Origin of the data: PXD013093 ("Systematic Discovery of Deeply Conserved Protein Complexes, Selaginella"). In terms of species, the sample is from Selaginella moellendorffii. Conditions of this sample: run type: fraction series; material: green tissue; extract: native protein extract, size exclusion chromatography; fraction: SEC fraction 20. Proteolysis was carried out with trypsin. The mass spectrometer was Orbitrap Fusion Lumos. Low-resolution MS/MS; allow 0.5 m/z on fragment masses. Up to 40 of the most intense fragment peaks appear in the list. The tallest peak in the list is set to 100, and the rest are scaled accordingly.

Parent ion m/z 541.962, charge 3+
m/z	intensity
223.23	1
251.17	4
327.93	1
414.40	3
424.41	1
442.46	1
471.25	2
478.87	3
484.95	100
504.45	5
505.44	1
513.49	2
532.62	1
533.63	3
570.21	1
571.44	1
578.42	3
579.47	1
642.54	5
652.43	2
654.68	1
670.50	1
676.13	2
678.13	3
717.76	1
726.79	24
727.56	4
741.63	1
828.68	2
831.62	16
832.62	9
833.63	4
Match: GDPSENLEKPIVAVR, probability 90%
PTMs: none | Chemical formula: C70H118N20O24 | Monoisotopic mass: 1622.8628 Da | Intensity explained: 60% | Backbone bonds with an ion: 2 of 14 | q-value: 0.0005 | Neutral mass: 1622.864 Da | Stretches of unproven order: G1-D2, S4-R15
Interpreted peaks: 484.95 y13+++, 678.13 y12++, 726.79 y13++